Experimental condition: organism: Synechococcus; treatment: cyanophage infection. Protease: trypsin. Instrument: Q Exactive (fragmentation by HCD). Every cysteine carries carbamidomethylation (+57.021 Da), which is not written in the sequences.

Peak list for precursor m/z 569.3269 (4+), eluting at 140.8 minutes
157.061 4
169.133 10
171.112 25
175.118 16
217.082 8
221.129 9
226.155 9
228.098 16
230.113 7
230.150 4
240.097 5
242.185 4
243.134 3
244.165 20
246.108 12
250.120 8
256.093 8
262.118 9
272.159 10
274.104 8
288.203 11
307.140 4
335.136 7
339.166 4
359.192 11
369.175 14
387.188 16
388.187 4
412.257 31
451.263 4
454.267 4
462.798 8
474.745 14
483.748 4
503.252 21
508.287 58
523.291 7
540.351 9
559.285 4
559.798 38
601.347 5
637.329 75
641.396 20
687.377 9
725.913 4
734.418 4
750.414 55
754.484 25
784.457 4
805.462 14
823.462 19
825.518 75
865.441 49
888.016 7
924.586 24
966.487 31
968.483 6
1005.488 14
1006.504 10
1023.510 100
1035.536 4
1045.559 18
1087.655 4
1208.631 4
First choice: AASSAIKPVTFNYVALTKPAPK (confidence 99%)
Modified residues: none | Chemical formula: C106H172N26O29 | Calculated mass: 2273.2784 Da | Mass error: +0.1 ppm | Cleavages seen: 12 of 21 | Precursor neutral mass: 2273.278 Da | Residues the ladder does not order: A1-S3, S4-A5, I6-K7, P8-F11, P19-A20, P21-K22
Assigned peaks: 226.16 is y2-H2O, 228.10 is internal-ASS-H2O, 230.11 is b3, 244.17 is y2, 246.11 is internal-ASS, 272.16 is internal-SAI, 359.19 is internal-SSAI, 388.19 is b5, 412.26 is y4, 462.80 is y9²⁺, 540.35 is y5, 559.29 is internal-PVTFN, 601.35 is y11²⁺, 641.40 is y6, 754.48 is y7, 823.46 is y15²⁺, 825.52 is y8, 924.59 is y9, 1087.66 is y10